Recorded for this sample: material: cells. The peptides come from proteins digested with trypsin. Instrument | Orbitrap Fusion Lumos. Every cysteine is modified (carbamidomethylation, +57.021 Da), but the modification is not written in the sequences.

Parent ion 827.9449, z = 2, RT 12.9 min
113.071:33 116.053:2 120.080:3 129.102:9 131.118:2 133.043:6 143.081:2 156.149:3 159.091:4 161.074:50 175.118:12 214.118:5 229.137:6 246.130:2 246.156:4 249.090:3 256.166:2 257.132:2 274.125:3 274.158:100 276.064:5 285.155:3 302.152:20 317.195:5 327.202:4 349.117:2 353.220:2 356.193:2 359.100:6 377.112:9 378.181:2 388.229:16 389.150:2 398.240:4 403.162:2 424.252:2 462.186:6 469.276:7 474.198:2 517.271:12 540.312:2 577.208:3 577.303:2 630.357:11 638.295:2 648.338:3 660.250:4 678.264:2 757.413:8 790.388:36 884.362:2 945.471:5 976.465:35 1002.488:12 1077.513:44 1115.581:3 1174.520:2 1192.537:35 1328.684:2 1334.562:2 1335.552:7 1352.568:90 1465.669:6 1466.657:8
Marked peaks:
577.303: y5
648.338: y6
945.471: y9
1002.488: y10
1115.581: y11
1328.684: y14
143.081: b2
214.118: b3
327.202: b4
398.240: b5
469.276: b6
540.312: b7
129.102: y1-H2O
Assignment: AAALAAALGPAEAGMLEK 90%
Modifications: none; Formula: C72H123N19O23S; Theoretical neutral mass: 1653.8760 Da; Precursor error: -0.5 ppm; Bond coverage: 10 of 17; Observed mass: 1653.875 Da